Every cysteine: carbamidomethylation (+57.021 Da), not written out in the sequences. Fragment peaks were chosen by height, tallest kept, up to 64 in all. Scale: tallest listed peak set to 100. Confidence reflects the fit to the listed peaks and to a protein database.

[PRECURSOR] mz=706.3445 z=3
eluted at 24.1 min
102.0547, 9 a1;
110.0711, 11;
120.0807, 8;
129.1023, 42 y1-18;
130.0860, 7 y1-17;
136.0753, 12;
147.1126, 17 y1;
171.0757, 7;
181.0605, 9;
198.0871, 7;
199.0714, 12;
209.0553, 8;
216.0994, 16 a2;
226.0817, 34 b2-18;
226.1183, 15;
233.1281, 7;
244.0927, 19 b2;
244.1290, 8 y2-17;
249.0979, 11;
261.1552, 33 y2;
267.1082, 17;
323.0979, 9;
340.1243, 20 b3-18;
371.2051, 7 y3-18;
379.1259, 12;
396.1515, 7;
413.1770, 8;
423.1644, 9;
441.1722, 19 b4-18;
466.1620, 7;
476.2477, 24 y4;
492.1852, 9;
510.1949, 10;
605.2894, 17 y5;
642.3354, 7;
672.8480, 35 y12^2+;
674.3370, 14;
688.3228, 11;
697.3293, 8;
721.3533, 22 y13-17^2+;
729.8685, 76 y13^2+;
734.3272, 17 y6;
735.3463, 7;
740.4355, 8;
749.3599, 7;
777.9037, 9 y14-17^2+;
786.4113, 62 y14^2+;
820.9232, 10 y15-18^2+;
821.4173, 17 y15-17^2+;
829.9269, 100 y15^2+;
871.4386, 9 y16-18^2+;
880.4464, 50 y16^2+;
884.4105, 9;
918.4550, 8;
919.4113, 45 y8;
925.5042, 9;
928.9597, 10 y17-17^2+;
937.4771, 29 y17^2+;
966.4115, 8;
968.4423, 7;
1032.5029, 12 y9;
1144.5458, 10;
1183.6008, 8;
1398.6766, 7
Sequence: ENNTSLNGRVLGQEESQNK
Confidence in the match: 99%
Theoretical neutral mass: 2116.0145 Da
Bonds covered: 13 of 18
Measured neutral mass: 2116.012 Da
Order taken from the database: E1-N2, G8-V10, G12-Q13, S16-Q17

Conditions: Sample details: run type: standard. Fragmentation type: HCD. These are synthetic peptides, not a digest.